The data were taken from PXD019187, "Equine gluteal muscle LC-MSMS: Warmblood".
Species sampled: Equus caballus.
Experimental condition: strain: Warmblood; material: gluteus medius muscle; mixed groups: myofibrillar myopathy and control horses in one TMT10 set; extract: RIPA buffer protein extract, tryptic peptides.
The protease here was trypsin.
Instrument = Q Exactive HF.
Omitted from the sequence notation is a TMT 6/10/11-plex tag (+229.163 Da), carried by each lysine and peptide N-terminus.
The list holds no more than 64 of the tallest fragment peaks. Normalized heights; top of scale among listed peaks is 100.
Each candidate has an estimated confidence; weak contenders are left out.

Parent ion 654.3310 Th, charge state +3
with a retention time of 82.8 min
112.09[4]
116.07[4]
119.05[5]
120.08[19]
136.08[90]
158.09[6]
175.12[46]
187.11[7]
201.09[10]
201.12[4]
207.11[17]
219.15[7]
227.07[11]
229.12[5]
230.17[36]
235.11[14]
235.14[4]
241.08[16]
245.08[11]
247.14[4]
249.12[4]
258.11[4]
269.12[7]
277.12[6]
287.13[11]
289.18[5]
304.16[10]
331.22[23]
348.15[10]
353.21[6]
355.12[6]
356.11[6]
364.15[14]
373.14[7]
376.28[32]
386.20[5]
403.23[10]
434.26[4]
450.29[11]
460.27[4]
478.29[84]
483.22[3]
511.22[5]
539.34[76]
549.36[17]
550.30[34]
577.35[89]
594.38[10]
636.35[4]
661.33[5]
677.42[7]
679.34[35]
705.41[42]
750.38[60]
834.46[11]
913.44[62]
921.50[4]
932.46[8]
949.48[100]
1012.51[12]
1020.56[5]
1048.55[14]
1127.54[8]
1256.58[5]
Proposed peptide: TFVQEDVYAEFVER (confident)
Matched intensity: 84%
Bonds covered: 13 of 13
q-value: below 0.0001
Organism: Equus caballus
Assigned peaks: 112.09 [R-NH3 immonium] | 120.08 [F immonium] | 136.08 [Y immonium] | 158.09 [y_1-NH3] | 175.12 [y_1] | 201.09 [internal AE] | 201.12 [internal VE-CO] | 207.11 [internal YA-CO] | 219.15 [internal FV-CO] | 227.07 [internal ED-H2O] | 229.12 [internal VE] | 230.17 [whole tag] | 235.11 [internal YA] | 245.08 [internal ED] | 247.14 [internal FV] | 249.12 [internal EF-CO] | 258.11 [internal QE] | 277.12 [internal EF] | 287.13 [y_2-NH3] | 304.16 [y_2] | 331.22 [b_1] | 348.15 [internal AEF] | 355.12 [internal QED-H2O] | 364.15 [internal YAE] | 373.14 [internal QED] | 386.20 [y_3-NH3] | 403.23 [y_3] | 450.29 [a_2] | 460.27 [b_2-H2O] | 478.29 [b_2] | 511.22 [internal YAEF] | 549.36 [a_3] | 550.30 [y_4] | 577.35 [b_3] | 661.33 [y_5-H2O] | 677.42 [a_4] | 679.34 [y_5] | 705.41 [b_4] | 750.38 [y_6] | 834.46 [b_5] | 913.44 [y_7] | 921.50 [a_6] | 932.46 [b_6-NH3] | 949.48 [b_6] | 1012.51 [y_8] | 1020.56 [a_7] | 1048.55 [b_7] | 1127.54 [y_9] | 1256.58 [y_10]